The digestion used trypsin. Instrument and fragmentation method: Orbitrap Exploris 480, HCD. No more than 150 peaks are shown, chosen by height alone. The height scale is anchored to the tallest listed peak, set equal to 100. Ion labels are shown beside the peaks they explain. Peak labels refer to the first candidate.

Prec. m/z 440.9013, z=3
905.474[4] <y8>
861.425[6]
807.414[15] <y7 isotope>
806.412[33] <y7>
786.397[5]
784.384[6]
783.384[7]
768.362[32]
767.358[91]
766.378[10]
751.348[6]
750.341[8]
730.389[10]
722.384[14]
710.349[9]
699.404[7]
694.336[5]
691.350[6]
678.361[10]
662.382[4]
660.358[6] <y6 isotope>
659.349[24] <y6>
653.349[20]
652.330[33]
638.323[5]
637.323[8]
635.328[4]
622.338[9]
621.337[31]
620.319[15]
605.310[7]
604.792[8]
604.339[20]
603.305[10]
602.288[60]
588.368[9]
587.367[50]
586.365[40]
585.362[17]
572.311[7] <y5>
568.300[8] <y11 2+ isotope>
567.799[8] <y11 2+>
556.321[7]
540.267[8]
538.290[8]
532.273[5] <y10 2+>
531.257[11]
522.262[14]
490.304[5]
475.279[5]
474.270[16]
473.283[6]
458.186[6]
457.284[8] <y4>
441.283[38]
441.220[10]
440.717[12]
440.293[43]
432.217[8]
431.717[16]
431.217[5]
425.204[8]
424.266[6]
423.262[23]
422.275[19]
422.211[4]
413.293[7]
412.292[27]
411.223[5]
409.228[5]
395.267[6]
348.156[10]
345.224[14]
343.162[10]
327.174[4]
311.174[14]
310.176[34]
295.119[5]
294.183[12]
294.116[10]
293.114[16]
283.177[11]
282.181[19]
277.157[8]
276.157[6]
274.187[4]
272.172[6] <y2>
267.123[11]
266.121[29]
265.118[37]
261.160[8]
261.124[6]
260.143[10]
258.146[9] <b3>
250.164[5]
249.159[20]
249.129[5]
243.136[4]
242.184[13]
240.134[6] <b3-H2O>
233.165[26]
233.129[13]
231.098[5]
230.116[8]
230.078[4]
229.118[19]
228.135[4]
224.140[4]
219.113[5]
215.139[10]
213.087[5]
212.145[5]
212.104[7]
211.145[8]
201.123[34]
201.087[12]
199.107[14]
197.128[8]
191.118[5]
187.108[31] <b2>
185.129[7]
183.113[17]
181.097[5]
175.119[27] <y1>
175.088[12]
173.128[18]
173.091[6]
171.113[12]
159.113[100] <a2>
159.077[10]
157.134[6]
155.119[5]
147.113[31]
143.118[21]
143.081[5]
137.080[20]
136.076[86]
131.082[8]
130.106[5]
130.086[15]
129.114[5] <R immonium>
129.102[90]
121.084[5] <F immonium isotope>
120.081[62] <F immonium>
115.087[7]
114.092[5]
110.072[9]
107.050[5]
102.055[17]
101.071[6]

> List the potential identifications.
  SVAGTVFSDGKPR (near certain, 99%)
Likely also present: IDNLDYK, charge 2, m/z 440.72; its peaks: 147.113 = y1, 229.118 = b2, 310.176 = y2, 343.162 = b3, 425.204 = y3, 538.290 = y4, 652.330 = y5, 767.358 = y6